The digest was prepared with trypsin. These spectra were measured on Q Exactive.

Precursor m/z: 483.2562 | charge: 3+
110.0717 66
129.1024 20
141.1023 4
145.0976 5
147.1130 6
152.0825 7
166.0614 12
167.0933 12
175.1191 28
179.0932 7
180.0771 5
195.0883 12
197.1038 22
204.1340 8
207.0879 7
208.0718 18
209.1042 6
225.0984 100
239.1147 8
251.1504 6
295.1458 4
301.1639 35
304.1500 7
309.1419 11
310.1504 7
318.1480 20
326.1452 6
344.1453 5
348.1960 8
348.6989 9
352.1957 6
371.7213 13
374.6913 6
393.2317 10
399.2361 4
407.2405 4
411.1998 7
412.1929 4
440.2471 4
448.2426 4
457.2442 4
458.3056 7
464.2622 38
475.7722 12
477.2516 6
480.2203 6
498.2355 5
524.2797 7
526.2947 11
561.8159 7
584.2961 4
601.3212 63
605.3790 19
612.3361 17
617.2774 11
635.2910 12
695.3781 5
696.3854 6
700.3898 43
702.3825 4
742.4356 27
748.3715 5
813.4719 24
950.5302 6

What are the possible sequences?
SHTATHLVHAAFR, very high

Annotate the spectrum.
110.0717 immonium H | 175.1191 y1 | 197.1038 a2 | 207.0879 b2-H2O | 209.1042 int(HA) | 225.0984 b2 | 239.1147 int(HT) | 251.1504 int(HL) | 301.1639 y5^2+ | 309.1419 b6-H2O^2+ | 310.1504 int(HTA) | 318.1480 b6^2+ | 326.1452 b3 | 352.1957 int(THL) | 374.6913 b7^2+ | 407.2405 y7^2+ | 411.1998 int(HTAT) | 464.2622 y4 | 475.7722 y8^2+ | 477.2516 precursor-H2O^3+ | 480.2203 b5-H2O | 498.2355 b5 | 526.2947 y9^2+ | 561.8159 y10^2+ | 584.2961 y5-NH3 | 601.3212 y5 | 612.3361 y11^2+ | 617.2774 b6-H2O | 635.2910 b6 | 700.3898 y6 | 748.3715 b7 | 813.4719 y7 | 950.5302 y8